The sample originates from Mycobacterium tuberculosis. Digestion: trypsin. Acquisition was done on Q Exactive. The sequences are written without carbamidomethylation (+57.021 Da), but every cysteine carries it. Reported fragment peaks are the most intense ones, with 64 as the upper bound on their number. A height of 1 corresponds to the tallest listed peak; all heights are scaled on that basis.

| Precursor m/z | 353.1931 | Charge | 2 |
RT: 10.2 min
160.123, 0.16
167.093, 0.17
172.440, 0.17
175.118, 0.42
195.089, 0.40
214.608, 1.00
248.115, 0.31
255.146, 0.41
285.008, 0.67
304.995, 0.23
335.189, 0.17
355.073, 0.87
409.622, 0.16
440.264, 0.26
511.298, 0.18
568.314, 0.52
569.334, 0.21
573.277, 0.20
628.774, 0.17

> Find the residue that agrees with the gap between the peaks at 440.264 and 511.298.
The spacing of 71.034 matches alanine (A), whose residue mass is 71.037.

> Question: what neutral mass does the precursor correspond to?
704.372 Da, the result of (m/z minus 1.00728) times 2.

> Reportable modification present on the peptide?
No, none to report.

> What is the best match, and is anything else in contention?
HGAPAPR
ID confidence: 99%

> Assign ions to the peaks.
167.093,a2
175.118,y1
195.089,b2
248.115,b3-H2O
255.146,y2-NH3
440.264,y4
511.298,y5
568.314,y6

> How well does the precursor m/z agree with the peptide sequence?
The mass error is -0.2 ppm, as the calculated m/z is 353.1932.

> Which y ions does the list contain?
y1, y4, y5 and y6.

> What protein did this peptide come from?
Carnitinyl-CoA dehydratase (echA5, A0A045HVY5), residues 250 to 256.

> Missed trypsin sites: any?
Zero.